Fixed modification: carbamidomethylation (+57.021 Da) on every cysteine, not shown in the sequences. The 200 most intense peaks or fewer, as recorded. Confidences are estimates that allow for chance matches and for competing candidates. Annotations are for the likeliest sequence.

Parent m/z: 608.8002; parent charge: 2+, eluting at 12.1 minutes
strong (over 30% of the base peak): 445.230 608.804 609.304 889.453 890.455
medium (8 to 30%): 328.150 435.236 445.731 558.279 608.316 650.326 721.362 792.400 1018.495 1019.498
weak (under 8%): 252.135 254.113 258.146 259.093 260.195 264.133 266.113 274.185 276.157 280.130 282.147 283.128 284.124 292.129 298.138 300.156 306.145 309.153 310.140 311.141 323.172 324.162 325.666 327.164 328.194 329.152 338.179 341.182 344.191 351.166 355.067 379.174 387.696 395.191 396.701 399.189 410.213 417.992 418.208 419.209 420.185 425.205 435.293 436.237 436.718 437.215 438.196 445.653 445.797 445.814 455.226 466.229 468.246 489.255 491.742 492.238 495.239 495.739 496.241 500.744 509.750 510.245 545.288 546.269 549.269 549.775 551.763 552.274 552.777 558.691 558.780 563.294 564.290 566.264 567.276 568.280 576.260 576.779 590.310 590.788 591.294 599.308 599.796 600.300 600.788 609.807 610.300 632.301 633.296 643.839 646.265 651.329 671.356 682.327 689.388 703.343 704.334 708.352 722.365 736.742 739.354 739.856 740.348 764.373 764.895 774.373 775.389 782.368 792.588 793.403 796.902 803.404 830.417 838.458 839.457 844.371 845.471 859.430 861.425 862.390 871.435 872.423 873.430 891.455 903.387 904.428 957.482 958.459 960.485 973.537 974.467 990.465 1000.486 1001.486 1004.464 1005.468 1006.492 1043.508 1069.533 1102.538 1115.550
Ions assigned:
280.130	int(EPA-H2O)
298.138	int(EPA)
300.156	a3
310.140	b3-H2O
311.141	b3-H2O 13C
325.666	y5++
327.164	int(PAAS)
328.150	b3
329.152	b3 13C
338.179	y2
387.696	y7-H2O++
395.191	int(PEPA)
396.701	y7++
418.208	y3-NH3
419.209	y3-NH3 13C
425.205	b4
435.236	y3
436.237	y3 13C
436.718	y8-NH3++
445.230	y8++
445.731	y8++ 13C
455.226	int(PAASQ)
466.229	int(PEPAA)
468.246	a5
496.241	b5
500.744	y9-H2O++
509.750	y9++
546.269	y4-NH3
549.269	b6-H2O
552.274	int(PAASQP)
558.279	y10++
558.780	y10++ 13C
563.294	y4
567.276	b6
568.280	b6 13C
599.796	parent-H2O++
600.300	parent-H2O++ 13C
608.804	parent++
609.304	parent++ 13C
609.807	parent++ 13C2
633.296	y5-NH3
650.326	y5
651.329	y5 13C
704.334	y6-NH3
721.362	y6
722.365	y6 13C
782.368	b8
792.400	y7
793.403	y7 13C
862.390	b9-NH3
871.435	y8-H2O
872.423	y8-NH3
873.430	y8-NH3 13C
889.453	y8
890.455	y8 13C
891.455	y8 13C2
1000.486	y9-H2O
1001.486	y9-H2O 13C
1018.495	y9
1019.498	y9 13C
1115.550	y10
Candidates:
  TPEPAASQPYR: almost certain
Calculated mass: 1215.5884 Da | Order not shown by the fragments: Y10-R11
Probable second peptide in the scan: NQQGVVTNEVK (2+, m/z 608.32): y5 590.310, y8 845.471, y9 973.537, b10 1069.533

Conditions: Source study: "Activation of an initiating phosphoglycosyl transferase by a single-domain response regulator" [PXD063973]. Sample: Myxococcus xanthus DK 1622. Sample conditions: strain: DK1622 background; material: cells. Protease used: trypsin. MS/MS on Orbitrap Exploris 480, fragmentation by HCD.